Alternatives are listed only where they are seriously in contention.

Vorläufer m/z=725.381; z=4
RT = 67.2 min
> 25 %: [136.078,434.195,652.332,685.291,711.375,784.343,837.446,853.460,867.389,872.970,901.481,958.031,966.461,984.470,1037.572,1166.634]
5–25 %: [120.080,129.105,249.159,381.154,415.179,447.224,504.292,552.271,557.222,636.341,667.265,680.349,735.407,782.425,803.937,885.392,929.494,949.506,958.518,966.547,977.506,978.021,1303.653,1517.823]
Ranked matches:
  [Gln->pyro-Glu]-QSDKDQVTVIGAGVTLHEALAAHDQLAK [secure]
Chemical formula: C125H204N36O43 | Share of listed intensity explained: 74% | Bonds covered: 16 of 27 | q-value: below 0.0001 | Observed mass: 2897.495 Da | Residues the ladder does not order: Q1-D5, G13-V14, T15-L16, H23-K28
Peak annotations: 901.481 (y18^2), 685.291 (b6), 984.470 (b9), 966.461 (b9-H2O), 867.389 (b8-H2O), 958.031 (y19^2), 652.332 (y12^2), 1166.634 (y11), 434.195 (b8-H2O^2), 1037.572 (y10), 837.446 (y16^2), 872.970 (y17^2), 784.343 (b7), 853.460 (y8), 711.375 (y6), 1517.823 (y14), 949.506 (y9-NH3), 782.425 (y7), 966.547 (y9), 667.265 (b6-H2O), 557.222 (b5), 885.392 (b8), 1303.653 (y12), 381.154 (HDQ internal)

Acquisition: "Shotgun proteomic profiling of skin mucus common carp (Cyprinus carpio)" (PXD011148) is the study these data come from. Sampled organism(s): Cyprinus carpio. Sample details: material: skin mucus; treatment: non-exposed control; group: non-exposed control. Digested with trypsin. Instrument: TripleTOF 5600.